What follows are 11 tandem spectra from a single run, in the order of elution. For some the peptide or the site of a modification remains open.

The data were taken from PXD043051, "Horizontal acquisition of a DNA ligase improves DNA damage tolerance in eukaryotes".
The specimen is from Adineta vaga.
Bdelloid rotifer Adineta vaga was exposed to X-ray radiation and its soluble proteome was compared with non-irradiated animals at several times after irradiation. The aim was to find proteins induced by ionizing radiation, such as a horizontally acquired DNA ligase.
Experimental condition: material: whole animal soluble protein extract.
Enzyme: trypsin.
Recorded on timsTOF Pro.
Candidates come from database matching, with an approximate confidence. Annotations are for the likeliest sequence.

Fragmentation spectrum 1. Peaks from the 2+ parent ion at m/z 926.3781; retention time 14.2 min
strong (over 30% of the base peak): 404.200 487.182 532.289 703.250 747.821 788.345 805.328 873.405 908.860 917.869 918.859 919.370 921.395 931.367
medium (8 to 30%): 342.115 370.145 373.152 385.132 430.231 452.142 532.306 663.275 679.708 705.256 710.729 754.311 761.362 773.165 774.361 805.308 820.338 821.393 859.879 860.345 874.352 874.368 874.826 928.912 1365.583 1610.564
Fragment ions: no assignments
Proposed peptides: unassigned

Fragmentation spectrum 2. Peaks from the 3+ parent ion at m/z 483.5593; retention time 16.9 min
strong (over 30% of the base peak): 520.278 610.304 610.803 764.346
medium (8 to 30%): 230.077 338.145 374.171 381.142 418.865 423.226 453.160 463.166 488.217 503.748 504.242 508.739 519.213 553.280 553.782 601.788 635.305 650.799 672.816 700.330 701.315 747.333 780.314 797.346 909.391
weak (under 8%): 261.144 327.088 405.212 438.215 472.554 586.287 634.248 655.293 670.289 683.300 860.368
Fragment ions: no assignments
Proposed peptides: no confident match

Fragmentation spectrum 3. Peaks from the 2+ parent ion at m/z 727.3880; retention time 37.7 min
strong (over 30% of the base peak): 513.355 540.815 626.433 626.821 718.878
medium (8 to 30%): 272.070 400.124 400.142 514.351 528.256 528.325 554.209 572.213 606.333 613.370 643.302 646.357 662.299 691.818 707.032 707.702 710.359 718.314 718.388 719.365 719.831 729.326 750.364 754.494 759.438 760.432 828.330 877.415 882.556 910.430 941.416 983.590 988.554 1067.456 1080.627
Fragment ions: 513.36 is y(4)+, 626.43 is y(5)+, 754.49 is y(6)+, 882.56 is y(7)+, 983.59 is y(8)+, 272.07 is b(2)+, 400.12 is b(3)+, 572.21 is b(5)+, 828.33 is b(7)+, 941.42 is b(8)+, 554.21 is b(5)-H2O+, 718.39 is precursor-H2O++, 718.88 is precursor-NH3++
Proposed peptides: {"C[Carbamidomethyl]Q[Ammonia-loss]QATQQLPLKR": "60%", "C[Carbamidomethyl]QQ[Ammonia-loss]ATQQLPLKR": "10%"}
The fragments leave the site open.

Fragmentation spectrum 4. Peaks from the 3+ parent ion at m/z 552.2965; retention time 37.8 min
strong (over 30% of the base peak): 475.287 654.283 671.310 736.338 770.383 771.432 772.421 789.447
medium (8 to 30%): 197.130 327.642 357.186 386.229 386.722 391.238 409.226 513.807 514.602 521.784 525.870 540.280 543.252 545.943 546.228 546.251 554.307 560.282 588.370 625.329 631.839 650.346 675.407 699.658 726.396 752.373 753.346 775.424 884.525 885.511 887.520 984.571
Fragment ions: no assignments
Proposed peptides: none found

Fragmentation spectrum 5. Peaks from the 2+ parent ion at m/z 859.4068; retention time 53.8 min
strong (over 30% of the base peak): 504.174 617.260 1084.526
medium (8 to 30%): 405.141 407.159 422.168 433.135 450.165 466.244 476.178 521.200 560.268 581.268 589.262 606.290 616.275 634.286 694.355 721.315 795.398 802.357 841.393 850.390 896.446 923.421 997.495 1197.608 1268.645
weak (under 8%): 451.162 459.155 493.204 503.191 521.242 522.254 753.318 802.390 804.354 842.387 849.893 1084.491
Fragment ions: 466.24 is y(3)+, 581.27 is y(4)+, 694.36 is y(5)+, 795.40 is y(6)+, 896.45 is y(7)+, 997.50 is y(8)+, 1084.53 is y(9)+, 1197.61 is y(10)+, 1268.65 is y(11)+, 802.39 is y(14)++, 450.17 is b(4)+, 521.20 is b(5)+, 634.29 is b(6)+, 721.32 is b(7)+, 923.42 is b(9)+, 433.14 is b(4)-NH3+, 503.19 is b(5)-H2O+, 504.17 is b(5)-NH3+, 616.28 is b(6)-H2O+, 617.26 is b(6)-NH3+, 804.35 is b(8)-H2O+, 422.17 is a(4)+, 493.20 is a(5)+, 606.29 is a(6)+, 850.39 is precursor-H2O++, 407.16 is int(DQY)
Proposed peptides: {"NN[Deamidated]GYAISTTTIDQYR": "95%"}

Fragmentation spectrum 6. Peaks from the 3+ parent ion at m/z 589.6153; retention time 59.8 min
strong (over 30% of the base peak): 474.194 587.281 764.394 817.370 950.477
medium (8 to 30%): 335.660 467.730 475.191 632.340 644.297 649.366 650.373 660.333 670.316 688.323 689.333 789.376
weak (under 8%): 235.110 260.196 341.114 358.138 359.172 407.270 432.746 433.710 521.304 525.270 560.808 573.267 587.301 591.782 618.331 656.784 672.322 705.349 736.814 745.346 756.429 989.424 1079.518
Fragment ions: no assignments
Proposed peptides: not identified

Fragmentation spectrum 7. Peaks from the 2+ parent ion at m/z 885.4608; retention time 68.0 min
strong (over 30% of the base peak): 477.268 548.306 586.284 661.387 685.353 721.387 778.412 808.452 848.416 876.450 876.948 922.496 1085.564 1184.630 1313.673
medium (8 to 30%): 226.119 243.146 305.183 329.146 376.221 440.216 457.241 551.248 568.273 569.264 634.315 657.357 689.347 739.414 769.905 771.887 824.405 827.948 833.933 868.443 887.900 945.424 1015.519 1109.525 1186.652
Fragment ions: 305.18 is y(3)+, 376.22 is y(4)+, 477.27 is y(5)+, 548.31 is y(6)+, 661.39 is y(7)+, 808.45 is y(8)+, 922.50 is y(9)+, 1085.56 is y(10)+, 1184.63 is y(11)+, 827.95 is y(15)++, 586.28 is b(5)+, 685.35 is b(6)+, 848.42 is b(7)+, 1109.53 is b(9)+, 568.27 is b(5)-H2O+, 569.26 is b(5)-NH3+, 945.42 is b(8)-NH3+, 689.35 is b(12)-NH3++, 657.36 is a(6)+, 876.45 is precursor-H2O++, 876.95 is precursor-NH3++, 243.15 is int(NK), 457.24 is int(NKDV)
Proposed peptides: {"DINKDVYNFLATASAK": "75%"}

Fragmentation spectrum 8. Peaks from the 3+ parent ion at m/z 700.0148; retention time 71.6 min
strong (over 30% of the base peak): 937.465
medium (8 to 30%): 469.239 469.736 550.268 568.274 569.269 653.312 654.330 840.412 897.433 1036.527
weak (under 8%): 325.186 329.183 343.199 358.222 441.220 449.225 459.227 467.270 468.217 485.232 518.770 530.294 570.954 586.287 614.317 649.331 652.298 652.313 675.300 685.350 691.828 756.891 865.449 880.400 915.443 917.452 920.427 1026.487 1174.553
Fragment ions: no assignments
Proposed peptides: unknown

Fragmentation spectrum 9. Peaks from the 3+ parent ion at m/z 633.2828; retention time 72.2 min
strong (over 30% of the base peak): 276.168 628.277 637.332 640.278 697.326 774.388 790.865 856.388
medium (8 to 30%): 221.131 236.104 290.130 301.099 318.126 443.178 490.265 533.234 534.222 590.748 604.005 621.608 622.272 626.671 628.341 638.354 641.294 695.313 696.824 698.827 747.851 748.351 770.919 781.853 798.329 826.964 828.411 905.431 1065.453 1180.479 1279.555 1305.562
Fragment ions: 276.17 is y(2)+, 490.27 is y(4)+, 637.33 is y(5)+, 774.39 is y(6)+, 905.43 is y(7)+, 1065.45 is y(8)+, 533.23 is y(8)++, 1180.48 is y(9)+, 590.75 is y(9)++, 1279.56 is y(10)+, 640.28 is y(10)++, 696.82 is y(11)++, 790.87 is y(13)++, 856.39 is y(14)++, 318.13 is b(2)+, 781.85 is y(13)-H2O++, 290.13 is a(2)+
Proposed peptides: {"WMSTIVDC[Carbamidomethyl]MHFVDTR": "75%"}

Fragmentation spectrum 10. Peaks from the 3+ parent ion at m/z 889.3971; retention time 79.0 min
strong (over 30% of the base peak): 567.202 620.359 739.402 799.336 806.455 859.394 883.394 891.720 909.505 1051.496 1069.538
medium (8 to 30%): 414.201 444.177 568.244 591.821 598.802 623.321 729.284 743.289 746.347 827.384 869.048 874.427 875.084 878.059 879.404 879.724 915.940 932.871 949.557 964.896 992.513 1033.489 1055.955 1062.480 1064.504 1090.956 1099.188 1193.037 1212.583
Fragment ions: 739.40 is y(7)+, 909.51 is y(9)+, 1069.54 is y(10)+, 591.82 is y(11)++, 1062.48 is y(19)++, 827.38 is y(22)+++, 444.18 is b(4)+, 799.34 is b(14)++, 883.39 is precursor-H2O+++, 414.20 is int(QEVG)
Proposed peptides: {"ADQEVGMYSHDNIIC[Carbamidomethyl]GITSVAFSK plus an aluminium ion in place of three protons (+23.958 Da), site not determined": "40%"}

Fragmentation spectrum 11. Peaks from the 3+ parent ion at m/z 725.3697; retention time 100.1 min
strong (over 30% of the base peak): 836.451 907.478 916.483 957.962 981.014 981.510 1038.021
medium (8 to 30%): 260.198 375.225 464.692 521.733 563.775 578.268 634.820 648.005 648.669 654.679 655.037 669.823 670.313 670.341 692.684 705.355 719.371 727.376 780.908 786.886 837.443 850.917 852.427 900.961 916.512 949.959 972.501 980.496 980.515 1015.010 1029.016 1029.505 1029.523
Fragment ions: 260.20 is y(2)+, 375.23 is y(3)+, 836.45 is y(7)+, 907.48 is y(8)+, 780.91 is y(13)++, 837.44 is y(14)++, 916.48 is y(16)++, 980.52 is y(17)++, 1038.02 is y(18)++, 1029.02 is y(18)-H2O++, 1029.51 is y(18)-NH3++, 719.37 is precursor-H2O+++, 981.01 is y(17)++ M+1, 981.51 is y(17)++ M+2, 1029.52 is y(18)-H2O++ M+1
Proposed peptides: {"VDQGTLFELILAANYLDIK + a calcium ion in place of two protons (+37.947 Da) (site open)": "90%"}